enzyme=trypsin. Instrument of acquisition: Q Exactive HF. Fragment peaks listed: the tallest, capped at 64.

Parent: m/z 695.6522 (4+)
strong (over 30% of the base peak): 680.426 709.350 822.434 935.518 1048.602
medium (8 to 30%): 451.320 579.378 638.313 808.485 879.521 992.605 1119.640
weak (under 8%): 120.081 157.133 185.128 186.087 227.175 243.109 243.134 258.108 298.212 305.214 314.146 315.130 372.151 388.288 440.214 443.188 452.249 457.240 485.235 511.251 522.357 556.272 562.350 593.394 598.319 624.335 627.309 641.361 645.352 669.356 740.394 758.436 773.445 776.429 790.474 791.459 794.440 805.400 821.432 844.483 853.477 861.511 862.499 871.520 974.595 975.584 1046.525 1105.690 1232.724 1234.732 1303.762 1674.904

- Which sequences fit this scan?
  - (tmtpro)-M(ox)ADAIILAIAGGQELLAQTQK(tmtpro) (confidence 99%)

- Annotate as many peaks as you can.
  y1+ at 451.320, y2+ at 579.378, y3+ at 680.426, y4+ at 808.485, y5+ at 879.521, y6+ at 992.605, y7+ at 1105.690, y8+ at 1234.732, b1+ at 452.249, b3+ at 638.313, b4+ at 709.350, b5+ at 822.434, b6+ at 935.518, b7+ at 1048.602, b8+ at 1119.640, b9+ at 1232.724, b10+ at 1303.762, b14+ at 1674.904, y2-NH3+ at 562.350, y4-H2O+ at 790.474, y4-NH3+ at 791.459, y5-H2O+ at 861.511, y5-NH3+ at 862.499, y6-H2O+ at 974.595, y6-NH3+ at 975.584, b4-CH4SO+ at 645.352, b5-CH4SO+ at 758.436, b6-CH4SO+ at 871.520, a5+ at 794.440, AI-CO internal at 157.133, AI internal at 185.128, GQ internal at 186.087, II internal at 227.175, GGQ internal at 243.109, EL internal at 243.134, QE internal at 258.108, AII internal at 298.212, AGGQ internal at 314.146, GQE internal at 315.130, GGQE internal at 372.151, cleaved tag at 305.214

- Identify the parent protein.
  Protein transport protein Sec31A (Sec31a, Q9Z2Q1), residues 595 to 615.